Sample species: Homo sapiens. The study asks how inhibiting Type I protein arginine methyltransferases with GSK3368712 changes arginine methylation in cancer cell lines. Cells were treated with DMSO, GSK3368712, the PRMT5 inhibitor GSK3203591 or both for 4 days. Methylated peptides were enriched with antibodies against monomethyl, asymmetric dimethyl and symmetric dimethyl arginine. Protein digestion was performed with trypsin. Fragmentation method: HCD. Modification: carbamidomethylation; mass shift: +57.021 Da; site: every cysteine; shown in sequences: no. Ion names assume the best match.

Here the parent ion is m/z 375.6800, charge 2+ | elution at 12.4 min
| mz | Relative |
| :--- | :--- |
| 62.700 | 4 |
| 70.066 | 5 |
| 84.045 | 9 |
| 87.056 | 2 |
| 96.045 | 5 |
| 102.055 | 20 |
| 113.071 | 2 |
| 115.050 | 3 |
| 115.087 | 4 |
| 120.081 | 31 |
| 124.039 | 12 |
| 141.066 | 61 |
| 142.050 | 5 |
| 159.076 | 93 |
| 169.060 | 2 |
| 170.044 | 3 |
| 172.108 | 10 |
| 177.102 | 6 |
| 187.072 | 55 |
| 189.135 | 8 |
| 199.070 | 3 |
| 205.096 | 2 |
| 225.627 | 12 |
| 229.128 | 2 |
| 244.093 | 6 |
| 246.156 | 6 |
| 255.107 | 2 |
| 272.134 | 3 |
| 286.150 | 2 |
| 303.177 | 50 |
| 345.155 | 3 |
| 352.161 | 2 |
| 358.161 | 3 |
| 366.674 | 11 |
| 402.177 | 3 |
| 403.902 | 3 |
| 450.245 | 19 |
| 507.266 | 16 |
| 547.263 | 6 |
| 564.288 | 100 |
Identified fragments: 189.135 is y1 +R[Methyl]; 246.156 is y2 +G; 303.177 is y3 +G; 450.245 is y4 +F; 225.627 is y4^2; 507.266 is y5 +G; 564.288 is y6 +G; 187.072 is b2 +GE; 244.093 is b3 +G; 172.108 is y1-NH3; 229.128 is y2-NH3; 286.150 is y3-NH3; 547.263 is y6-NH3; 169.060 is b2-H2O; 159.076 is a2; 366.674 is parent-H2O^2; 87.056 is internal GG-CO; 115.050 is internal GG; 177.102 is internal GF-CO; 205.096 is internal GF; 84.045 is immonium E-H2O; 102.055 is immonium E; 120.081 is immonium F
Peptide candidates:
- GEGGFGGR[Methyl] (0.99)
Modified residues: methylation on R8; Chemical formula: C31H47N11O11; Calculated monoisotopic mass: 749.3457 Da; Mass error: -0.3 ppm; Backbone bonds with an ion: 6 of 7; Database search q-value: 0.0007; From protein: Nucleolin (NCL, P19338); Neutral mass: 749.345 Da; Stretches of unproven order: G1-E2